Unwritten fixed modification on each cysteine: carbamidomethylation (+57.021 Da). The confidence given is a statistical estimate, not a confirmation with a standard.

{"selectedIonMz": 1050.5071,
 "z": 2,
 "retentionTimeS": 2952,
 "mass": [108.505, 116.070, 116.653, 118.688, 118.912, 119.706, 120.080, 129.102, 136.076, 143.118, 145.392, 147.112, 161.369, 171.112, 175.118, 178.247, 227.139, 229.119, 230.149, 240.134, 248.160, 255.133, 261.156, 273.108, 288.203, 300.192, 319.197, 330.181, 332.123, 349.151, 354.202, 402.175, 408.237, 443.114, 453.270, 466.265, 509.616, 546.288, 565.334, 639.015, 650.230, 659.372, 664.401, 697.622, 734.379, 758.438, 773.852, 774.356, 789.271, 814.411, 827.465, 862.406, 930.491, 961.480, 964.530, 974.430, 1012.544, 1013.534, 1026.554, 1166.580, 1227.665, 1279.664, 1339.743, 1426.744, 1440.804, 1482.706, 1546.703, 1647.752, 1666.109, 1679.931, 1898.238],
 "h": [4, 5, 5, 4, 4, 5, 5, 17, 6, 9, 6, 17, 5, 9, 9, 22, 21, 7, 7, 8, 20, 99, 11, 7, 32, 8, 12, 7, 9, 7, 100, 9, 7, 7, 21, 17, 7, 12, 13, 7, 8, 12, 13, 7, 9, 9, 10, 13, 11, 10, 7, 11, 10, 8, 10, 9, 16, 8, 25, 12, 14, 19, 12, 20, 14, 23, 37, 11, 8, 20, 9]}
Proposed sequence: [Delta:H(2)C(2)]-VEVVTPEENM[Oxidation]GDVIGDLNK
Chance of being right: 0.85
Lower-ranked matches: nothing close
Modifications: an acetaldehyde adduct on the N-terminus and oxidation on M10 | Monoisotopic mass: 2099.0093 Da | Precursor mass error: -4.6 ppm | Intensity explained: 43% | Source protein: Elongation factor G (fusA, A0A0S3UJJ2) | Residues: 613-631 | Protein's organism: Prevotella intermedia
Fragment ions: 129.10 -> y1-H2O; 147.11 -> y1; 227.14 -> a2; 255.13 -> b2; 261.16 -> y2; 300.19 -> int. VVT; 354.20 -> b3; 453.27 -> b4; 546.29 -> y5; 659.37 -> y6; 758.44 -> y7; 773.85 -> y14++; 774.36 -> y14++ isotope; 930.49 -> y9; 1482.71 -> y14-CH4SO; 1546.70 -> y14; 1647.75 -> y15

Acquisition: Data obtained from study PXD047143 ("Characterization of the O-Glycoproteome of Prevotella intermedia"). The sample under study is from Prevotella intermedia ATCC 25611 = DSM 20706. Sample conditions: strain: ATCC 25611. Proteolytic enzyme: trypsin. Instrument = Orbitrap Fusion Lumos.